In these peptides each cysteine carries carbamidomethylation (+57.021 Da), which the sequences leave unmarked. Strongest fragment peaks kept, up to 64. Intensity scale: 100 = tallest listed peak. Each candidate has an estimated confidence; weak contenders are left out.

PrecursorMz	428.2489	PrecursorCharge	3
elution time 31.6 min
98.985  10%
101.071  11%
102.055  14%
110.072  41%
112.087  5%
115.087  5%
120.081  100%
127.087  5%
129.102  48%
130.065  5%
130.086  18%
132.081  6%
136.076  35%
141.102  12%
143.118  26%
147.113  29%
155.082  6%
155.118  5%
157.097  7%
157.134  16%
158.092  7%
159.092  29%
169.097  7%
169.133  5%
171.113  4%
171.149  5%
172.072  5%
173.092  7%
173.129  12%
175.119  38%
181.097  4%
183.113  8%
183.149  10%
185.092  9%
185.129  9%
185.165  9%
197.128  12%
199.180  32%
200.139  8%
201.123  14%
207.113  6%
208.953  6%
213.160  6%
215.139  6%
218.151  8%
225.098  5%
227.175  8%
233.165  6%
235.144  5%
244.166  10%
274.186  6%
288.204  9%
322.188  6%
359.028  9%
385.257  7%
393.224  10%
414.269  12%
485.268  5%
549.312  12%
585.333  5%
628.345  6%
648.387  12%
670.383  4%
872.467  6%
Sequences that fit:
- LLSPSHVVQFR [0.99]
Mods: none
Calculated mass: 1281.7194 Da
Cleavages seen: 9 of 10
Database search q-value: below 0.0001
Protein's organism: Homo sapiens
Neutral mass: 1281.725 Da
Marked peaks: 101.071 is immonium Q | 110.072 is immonium H | 112.087 is immonium R-NH3 | 120.081 is immonium F | 158.092 is y1-NH3+ | 175.119 is y1+ | 199.180 is a2+ | 227.175 is b2+ | 322.188 is y2+ | 393.224 is y6++ | 485.268 is y8++ | 549.312 is y4+ | 585.333 is y10++ | 648.387 is y5+ | 872.467 is y7+

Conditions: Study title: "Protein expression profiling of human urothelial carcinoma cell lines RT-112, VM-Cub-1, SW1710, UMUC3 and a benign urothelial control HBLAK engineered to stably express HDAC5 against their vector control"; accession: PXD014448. Taxon: Homo sapiens. Experimental condition: strain: RT-112; material: cultured cells; genotype: empty vector control; health: urothelial carcinoma; medium: DMEM GlutaMAX with 10% fetal calf serum. enzyme=trypsin. Instrument = Q Exactive; fragmentation = HCD.